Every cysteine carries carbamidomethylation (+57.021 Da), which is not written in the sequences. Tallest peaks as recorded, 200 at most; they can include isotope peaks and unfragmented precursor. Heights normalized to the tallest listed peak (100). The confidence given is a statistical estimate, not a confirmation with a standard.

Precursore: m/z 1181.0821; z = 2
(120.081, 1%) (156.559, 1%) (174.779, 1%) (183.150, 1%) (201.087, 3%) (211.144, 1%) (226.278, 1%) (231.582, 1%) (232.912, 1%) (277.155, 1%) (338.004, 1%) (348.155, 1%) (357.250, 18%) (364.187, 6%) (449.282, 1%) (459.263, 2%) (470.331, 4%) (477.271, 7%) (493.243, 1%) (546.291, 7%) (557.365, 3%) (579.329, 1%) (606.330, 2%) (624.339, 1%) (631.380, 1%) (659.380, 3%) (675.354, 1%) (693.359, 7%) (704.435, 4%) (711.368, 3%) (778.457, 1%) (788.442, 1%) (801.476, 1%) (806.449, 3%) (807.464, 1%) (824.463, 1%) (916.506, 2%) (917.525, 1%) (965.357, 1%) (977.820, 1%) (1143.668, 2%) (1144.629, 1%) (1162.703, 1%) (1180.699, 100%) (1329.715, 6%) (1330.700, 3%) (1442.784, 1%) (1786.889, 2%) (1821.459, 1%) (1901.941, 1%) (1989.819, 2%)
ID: EAFLNNDDLGENLDAVETLIR
Match probability: 0.90
Modified residues: none | Formula: C101H161N27O38 | Calculated mass: 2360.1496 Da | Precursor mass error: +0.0 ppm | Intensity explained: 9% | Order taken from the database: E1-A2, L4-N5, N6-D8, G10-L13, A15-V16, E17-R21
What each peak is: [(631.38, "y5"), (801.48, "y7"), (916.51, "y8"), (1329.72, "y12"), (1442.78, "y13"), (1786.89, "y16"), (201.09, "b2"), (348.16, "b3"), (120.08, "imm F")]

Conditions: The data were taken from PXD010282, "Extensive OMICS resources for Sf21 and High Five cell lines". Organisms in this study: Spodoptera frugiperda and Trichoplusia ni. Protease for the digest: trypsin. Processing: isotope clusters collapsed and converted to charge 1; other peaks left as measured.